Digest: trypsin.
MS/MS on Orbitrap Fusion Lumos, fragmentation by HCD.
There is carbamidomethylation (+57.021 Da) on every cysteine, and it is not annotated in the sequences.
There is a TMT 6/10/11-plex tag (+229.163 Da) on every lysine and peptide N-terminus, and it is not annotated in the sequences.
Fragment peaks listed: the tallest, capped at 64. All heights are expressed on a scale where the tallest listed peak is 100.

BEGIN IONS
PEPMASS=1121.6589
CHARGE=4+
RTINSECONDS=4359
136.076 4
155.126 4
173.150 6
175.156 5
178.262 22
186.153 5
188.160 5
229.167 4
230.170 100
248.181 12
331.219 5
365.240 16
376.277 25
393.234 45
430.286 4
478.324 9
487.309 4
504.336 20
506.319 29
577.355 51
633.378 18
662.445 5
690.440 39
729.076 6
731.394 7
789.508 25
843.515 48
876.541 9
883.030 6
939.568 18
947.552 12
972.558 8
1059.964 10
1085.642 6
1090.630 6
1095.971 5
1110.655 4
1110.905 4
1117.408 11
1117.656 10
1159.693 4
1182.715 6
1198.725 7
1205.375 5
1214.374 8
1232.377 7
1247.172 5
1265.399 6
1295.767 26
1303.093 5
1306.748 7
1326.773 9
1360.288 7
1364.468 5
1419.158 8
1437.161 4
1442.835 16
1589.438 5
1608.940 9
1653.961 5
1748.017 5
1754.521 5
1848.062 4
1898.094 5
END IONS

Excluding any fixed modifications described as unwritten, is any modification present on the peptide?
None.

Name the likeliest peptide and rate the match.
* YIAIVSTTVETKEPEKEIRPALELLEPIEQK - secure, 99%

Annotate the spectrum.
376.277 is y1 | 504.336 is y2 | 633.378 is y3 | 843.515 is y5 | 972.558 is y6 | 1085.642 is y7 | 1198.725 is y8 | 1608.940 is y12 | 939.568 is y14(2+) | 1182.715 is y16(2+) | 1295.767 is y18(2+) | 1589.438 is y21(2+) | 1059.964 is y21(3+) | 1653.961 is y22(2+) | 1848.062 is y26(2+) | 1232.377 is y26(3+) | 1265.399 is y27(3+) | 1303.093 is y28(3+) | 1326.773 is y29(3+) | 1364.468 is y30(3+) | 393.234 is b1 | 506.319 is b2 | 577.355 is b3 | 690.440 is b4 | 789.508 is b5 | 876.541 is b6 | 1306.748 is b10 | 883.030 is b12(2+) | 947.552 is b13(2+) | 1360.288 is b18(2+) | 1095.971 is b23(3+) | 1214.374 is b26(3+) | 487.309 is y2-NH3 | 1159.693 is b9-H2O | 1748.017 is b12-NH3 | 365.240 is a1 | 478.324 is a2 | 662.445 is a4 | 1117.408 is precursor-NH3(4+) | 136.076 is imm. Y | 230.170 is cleaved tag | 1117.656 is precursor-NH3(4+) iso1

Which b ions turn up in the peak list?
b1, b2, b3, b4, b5, b6, b10, b12, b13, b18, b23 and b26.

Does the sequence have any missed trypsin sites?
n = 2; after K12 and K16.

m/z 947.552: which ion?
For m/z 947.552, the assignment is b13(2+): the first 13 residues (YIAIVSTTVETKE), charge 2+.